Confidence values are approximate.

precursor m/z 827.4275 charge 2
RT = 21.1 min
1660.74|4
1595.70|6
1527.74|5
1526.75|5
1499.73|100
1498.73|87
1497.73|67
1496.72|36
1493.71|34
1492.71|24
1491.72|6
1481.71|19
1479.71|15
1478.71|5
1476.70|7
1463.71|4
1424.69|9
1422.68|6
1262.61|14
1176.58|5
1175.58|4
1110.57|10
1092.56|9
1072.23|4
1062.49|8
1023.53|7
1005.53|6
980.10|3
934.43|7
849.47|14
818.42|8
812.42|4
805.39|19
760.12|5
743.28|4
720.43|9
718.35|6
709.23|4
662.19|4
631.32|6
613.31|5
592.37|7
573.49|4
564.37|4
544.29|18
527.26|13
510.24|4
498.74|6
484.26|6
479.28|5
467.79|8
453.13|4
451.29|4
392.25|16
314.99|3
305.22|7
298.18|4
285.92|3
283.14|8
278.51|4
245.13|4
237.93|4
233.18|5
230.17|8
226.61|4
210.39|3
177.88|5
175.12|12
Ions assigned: 175.12 y1 | 245.13 y2-NH3 | 283.14 internal-PGQ | 305.22 whole tag | 392.25 b1 | 451.29 a2 | 479.28 b2 | 527.26 y5-NH3 | 544.29 y5 | 564.37 a3 | 592.37 b3 | 613.31 y6-H2O | 631.32 y6 | 718.35 y7 | 720.43 b4 | 805.39 y8 | 818.42 precursor-H2O^2+ | 849.47 b5 | 934.43 y9 | 1005.53 b7-H2O | 1023.53 b7 | 1062.49 y10 | 1092.56 b8-H2O | 1110.57 b8 | 1175.58 y11 | 1176.58 y11 iso1 | 1262.61 y12
Possible identities:
#1 [TMTpro]-SSLQESSSPGQSR, probability 0.99
PTMs: a TMTpro tag on the N-terminus; Theoretical neutral mass: 1652.8290 Da; Mass error: +6.9 ppm; Source protein: TATA element modulatory factor (Tmf1, B9EKI3); Residues: 131-143

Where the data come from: The sample is from Mus musculus. The peptides result from digestion with trypsin. Instrument: Orbitrap Exploris 480, HCD.